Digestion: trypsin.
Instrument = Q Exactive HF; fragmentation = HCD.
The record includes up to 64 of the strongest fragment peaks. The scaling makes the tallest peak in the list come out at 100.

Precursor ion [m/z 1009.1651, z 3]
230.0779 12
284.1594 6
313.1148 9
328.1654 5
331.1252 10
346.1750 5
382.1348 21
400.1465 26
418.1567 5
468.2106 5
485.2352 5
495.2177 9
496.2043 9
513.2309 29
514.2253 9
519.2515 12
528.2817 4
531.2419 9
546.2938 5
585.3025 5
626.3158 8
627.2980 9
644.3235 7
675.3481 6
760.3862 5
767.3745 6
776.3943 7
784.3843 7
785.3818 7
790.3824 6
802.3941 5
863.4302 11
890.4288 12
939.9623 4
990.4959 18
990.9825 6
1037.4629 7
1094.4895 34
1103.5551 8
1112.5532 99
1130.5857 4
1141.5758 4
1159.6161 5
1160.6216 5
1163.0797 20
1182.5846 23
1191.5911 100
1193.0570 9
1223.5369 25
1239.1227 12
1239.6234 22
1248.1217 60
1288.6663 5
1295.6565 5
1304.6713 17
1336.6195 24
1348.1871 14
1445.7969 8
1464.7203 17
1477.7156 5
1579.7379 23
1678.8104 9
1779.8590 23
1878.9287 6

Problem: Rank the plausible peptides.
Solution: DNTSLLGTPFTVTVDKLEGC[Propionamide]STGVSAADR (0.90)

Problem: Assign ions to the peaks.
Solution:
230.08: b2
313.11: b3-18
328.17: internal TPF-18
331.13: b3
346.18: internal TPF
400.15: b4-18
418.16: b4
513.23: b5-18
519.25: y5
531.24: b5
546.29: internal PFTVT
626.32: b6-18
627.30: b6-17
644.32: b6
675.35: y7
776.39: y8
784.38: b8-18
785.38: b8-17
790.38: y15^2
802.39: b8
863.43: y9
890.43: y17^2
939.96: y18^2
990.50: y19^2
1037.46: y10
1094.49: y11
1103.56: y21-18^2
1112.55: y21^2
1163.08: y22^2
1182.58: y23-18^2
1191.59: y23^2
1223.54: y12
1239.12: y24-18^2
1239.62: y24-17^2
1248.12: y24^2
1295.66: y25-18^2
1304.67: y25^2
1336.62: y13
1348.19: y26^2
1464.72: y14
1579.74: y15
1678.81: y16
1779.86: y17
1878.93: y18

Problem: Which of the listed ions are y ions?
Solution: y5, y7, y8, y9, y10, y11, y12, y13, y14, y15, y16, y17, y18, y19, y21, y22, y23, y24, y25 and y26.

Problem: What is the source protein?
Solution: 3,4-dihydroxy-2-butanone 4-phosphate synthase (ribB, D8DTT1), residues 106 to 134.

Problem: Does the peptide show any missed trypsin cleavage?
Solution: After K16; 1 in total.

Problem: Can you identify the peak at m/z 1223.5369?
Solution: Assignment for m/z 1223.5369: y12, i.e. the last 12 residues (EGCSTGVSAADR), charge 1+.